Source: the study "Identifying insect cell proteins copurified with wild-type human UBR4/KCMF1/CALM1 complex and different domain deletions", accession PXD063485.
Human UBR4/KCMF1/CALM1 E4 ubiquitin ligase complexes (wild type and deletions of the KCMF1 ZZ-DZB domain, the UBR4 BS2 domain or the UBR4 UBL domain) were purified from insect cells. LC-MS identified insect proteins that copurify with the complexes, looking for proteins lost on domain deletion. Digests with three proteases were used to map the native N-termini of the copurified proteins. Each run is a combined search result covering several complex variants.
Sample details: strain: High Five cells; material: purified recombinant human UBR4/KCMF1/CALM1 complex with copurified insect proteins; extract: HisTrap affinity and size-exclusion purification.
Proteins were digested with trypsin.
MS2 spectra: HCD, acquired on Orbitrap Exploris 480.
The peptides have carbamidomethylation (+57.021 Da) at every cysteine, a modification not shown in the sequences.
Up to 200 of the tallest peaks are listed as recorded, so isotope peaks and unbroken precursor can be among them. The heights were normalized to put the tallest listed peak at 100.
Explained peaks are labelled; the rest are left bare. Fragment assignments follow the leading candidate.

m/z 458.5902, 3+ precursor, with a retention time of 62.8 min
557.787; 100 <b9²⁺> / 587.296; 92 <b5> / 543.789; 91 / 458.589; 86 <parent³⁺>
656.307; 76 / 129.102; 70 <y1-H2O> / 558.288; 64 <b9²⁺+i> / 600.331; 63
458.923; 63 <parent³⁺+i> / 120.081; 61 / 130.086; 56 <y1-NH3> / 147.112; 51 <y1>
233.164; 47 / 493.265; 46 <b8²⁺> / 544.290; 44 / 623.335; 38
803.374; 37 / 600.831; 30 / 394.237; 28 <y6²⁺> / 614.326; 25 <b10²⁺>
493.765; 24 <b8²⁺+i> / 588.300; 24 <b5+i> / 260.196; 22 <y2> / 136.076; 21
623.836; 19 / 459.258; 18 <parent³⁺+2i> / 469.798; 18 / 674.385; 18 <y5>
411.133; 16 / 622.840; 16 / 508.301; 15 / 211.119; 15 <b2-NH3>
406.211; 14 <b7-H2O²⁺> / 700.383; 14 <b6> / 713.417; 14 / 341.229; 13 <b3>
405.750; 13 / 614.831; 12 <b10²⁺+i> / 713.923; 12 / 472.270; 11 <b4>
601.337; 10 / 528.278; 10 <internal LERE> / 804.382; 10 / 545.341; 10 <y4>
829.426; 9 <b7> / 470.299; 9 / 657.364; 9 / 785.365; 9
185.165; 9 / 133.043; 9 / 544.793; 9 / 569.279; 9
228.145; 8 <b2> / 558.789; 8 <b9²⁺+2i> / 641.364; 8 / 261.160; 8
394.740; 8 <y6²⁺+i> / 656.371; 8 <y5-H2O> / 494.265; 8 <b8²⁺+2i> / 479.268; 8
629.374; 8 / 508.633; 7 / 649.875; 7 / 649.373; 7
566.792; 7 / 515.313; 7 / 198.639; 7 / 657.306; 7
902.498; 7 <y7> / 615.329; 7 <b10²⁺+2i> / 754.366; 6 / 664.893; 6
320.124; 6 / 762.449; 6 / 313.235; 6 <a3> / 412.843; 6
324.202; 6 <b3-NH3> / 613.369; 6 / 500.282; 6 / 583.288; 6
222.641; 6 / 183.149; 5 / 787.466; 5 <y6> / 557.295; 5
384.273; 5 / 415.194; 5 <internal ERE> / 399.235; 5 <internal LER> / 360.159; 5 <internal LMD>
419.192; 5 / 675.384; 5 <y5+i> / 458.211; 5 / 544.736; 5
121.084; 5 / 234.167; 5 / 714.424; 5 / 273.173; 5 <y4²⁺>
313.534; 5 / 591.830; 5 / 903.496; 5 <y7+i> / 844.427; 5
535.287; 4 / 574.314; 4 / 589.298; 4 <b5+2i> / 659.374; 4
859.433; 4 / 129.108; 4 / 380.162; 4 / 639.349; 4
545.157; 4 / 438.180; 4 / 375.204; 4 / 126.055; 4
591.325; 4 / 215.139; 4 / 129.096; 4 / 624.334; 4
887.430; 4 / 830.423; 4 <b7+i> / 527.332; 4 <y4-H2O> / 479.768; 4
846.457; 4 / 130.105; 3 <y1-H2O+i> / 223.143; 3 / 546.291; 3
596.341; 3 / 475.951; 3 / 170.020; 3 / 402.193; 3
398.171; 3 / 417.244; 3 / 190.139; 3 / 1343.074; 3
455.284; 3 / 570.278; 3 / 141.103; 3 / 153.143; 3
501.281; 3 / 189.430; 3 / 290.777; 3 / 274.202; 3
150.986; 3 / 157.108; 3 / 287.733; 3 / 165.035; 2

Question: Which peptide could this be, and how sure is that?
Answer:
  ARLMDLERELK, probability 0.99

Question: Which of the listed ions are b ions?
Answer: b2, b3, b4, b5, b6, b7, b8, b9 and b10.

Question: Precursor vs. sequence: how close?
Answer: The expected m/z is 458.5905, making the error -0.7 ppm.